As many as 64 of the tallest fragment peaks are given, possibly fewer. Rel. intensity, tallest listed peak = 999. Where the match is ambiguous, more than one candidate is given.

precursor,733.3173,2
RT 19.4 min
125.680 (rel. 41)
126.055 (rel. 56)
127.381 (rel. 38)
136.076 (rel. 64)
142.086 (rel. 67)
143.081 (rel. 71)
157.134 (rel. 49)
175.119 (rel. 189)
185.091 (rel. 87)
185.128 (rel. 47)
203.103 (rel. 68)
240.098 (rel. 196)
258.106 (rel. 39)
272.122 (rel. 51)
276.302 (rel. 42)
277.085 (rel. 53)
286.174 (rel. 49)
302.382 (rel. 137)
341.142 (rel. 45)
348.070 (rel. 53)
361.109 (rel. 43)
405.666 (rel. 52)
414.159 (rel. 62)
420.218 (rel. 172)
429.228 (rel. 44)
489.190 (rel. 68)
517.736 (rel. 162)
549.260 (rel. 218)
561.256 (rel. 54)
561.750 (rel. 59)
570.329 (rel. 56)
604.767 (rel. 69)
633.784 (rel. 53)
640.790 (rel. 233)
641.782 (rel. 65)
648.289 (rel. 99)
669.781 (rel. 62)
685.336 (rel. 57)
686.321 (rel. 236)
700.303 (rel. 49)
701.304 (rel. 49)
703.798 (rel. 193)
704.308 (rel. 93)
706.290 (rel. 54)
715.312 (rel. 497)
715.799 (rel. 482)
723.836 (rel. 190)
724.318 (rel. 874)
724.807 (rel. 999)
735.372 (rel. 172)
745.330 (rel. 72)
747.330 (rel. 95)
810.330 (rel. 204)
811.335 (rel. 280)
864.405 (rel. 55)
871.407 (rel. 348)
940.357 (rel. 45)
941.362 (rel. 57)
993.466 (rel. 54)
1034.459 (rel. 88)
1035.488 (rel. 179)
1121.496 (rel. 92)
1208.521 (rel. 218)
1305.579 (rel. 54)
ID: [Acetyl]-QSSSYGQHESASR
Posterior probability: 0.99
Chemical formula: C58H88N20O25; Calculated mass: 1464.6229 Da; Intensity explained: 48%; Backbone bonds with an ion: 9 of 12; From protein: Hornerin (HRNR, Q86YZ3); Protein positions: 396-408; Species: Homo sapiens; Precursor neutral mass: 1464.620 Da
Ions assigned: 136.076 = imm(Y), 143.081 = a1, 175.119 = y1, 240.098 = b2-H2O, 258.106 = b2, 414.159 = b4-H2O, 420.218 = y4, 517.736 = y9^2+, 549.260 = y5, 561.256 = y10^2+, 604.767 = y11^2+, 648.289 = y12^2+, 686.321 = y6, 724.318 = precursor-H2O^2+, 724.807 = precursor-NH3^2+, 871.407 = y8, 1034.459 = y9, 1121.496 = y10, 1208.521 = y11

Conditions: The material is from Homo sapiens. BT-474 cell lysates digested; full proteome fractionated by hydrophilic strong anion exchange (24 fractions) and phosphopeptides enriched and fractionated (4 fractions); LC-MS/MS on a Q Exactive. Sample conditions: material: cultured breast cancer cells. The digest was prepared with trypsin. MS2 fragmentation method: HCD.